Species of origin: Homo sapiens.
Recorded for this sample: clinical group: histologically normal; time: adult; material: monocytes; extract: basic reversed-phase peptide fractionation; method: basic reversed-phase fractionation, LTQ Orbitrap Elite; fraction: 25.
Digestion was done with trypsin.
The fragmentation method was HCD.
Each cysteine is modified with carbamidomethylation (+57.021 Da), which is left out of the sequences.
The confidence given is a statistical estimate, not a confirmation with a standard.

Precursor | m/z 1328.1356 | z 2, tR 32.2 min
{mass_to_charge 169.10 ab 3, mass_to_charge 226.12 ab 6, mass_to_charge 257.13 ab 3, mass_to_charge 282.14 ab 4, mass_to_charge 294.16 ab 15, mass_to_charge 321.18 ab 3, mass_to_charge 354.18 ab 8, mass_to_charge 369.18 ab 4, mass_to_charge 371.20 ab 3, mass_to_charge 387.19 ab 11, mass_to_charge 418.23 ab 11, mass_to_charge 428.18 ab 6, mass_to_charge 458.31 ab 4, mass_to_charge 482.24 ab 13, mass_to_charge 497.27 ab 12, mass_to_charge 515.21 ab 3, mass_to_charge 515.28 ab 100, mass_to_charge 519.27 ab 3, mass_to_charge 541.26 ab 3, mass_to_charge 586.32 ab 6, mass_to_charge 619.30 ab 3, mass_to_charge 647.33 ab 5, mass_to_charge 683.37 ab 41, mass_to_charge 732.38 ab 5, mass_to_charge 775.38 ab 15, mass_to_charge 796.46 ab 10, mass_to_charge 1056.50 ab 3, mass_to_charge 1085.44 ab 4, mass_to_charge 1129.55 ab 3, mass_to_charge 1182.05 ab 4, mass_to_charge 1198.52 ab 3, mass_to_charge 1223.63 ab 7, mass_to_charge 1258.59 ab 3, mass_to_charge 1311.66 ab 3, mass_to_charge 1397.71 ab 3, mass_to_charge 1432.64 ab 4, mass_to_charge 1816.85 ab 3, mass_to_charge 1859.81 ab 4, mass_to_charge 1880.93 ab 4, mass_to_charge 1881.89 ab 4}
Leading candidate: [Carbamyl]-IHPQQQPQEESSPQSDIPAPPSSK
ID confidence: 99%
Runners-up: none
Modifications: carbamylation on the N-terminus; Chemical formula: C112H175N33O42; Calculated monoisotopic mass: 2654.2572 Da; Residues the ladder does not order: I1-H2, P3-Q4, P7-E10, P13-D16, S22-K24
Peak annotations: y3 (321.18), y4 (418.23), y5 (515.28), y6 (586.32), y7 (683.37), y8 (796.46), y12 (1223.63), b2 (294.16), b4 (519.27), b5 (647.33), b6 (775.38), b10 (1258.59), b12 (1432.64), b16 (1859.81), y5-H2O (497.27), int(PA) (169.10), int(PQ) (226.12), int(QQ) (257.13), int(PPS) (282.14), int(PQQ) (354.18), int(PPSS) (369.18), int(PQSD) (428.18), int(PQQQ) (482.24), int(PQSDI) (541.26)